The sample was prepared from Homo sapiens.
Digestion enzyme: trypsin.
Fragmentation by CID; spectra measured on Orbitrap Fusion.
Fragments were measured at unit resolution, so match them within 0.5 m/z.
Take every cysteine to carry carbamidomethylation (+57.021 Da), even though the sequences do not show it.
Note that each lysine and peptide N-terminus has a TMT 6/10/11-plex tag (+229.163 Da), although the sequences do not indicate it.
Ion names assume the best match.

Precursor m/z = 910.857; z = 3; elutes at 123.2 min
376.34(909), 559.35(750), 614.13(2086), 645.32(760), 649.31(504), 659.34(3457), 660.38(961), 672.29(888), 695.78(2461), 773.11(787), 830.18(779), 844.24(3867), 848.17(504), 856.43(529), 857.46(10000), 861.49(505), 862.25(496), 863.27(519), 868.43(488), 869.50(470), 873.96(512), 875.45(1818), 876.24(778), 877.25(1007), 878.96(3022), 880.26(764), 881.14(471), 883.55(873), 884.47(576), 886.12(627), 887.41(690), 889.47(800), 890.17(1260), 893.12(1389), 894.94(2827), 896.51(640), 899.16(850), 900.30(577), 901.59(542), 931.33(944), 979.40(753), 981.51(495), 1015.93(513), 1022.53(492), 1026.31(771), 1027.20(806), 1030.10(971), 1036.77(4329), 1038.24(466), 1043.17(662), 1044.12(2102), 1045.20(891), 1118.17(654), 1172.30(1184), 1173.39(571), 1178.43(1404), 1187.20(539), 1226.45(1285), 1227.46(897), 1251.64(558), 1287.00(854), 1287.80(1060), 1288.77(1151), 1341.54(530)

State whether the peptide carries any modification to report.
None.

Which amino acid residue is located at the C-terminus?
That is lysine (K).

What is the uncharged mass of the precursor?
2729.549 Da [(m/z − 1.00728) × 3].

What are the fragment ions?
- y1 +K, 376.34
- y4 +PGE, 659.34
- y7 +PLK, 1226.45
- y7^2, 614.13
- y11^2, 844.24
- y14^2 +GTL, 979.40
- y15^2 +T, 1030.10
- b3 +EAE, 559.35
- b4 +L, 672.29
- b6 +TG, 830.18
- b7 +T, 931.33
- b11, 1341.54
- b15^2, 1036.77
- b18^2 +PGE, 1178.43
- y4 M+1, 660.38
- y7 M+1, 1227.46

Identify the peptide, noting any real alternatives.
  EAELTGTLPAEYPLKPGEK (99%)

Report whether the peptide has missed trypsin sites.
None were missed.

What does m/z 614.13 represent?
m/z 614.13 is y7^2: the last 7 residues (PLKPGEK), charge 2+.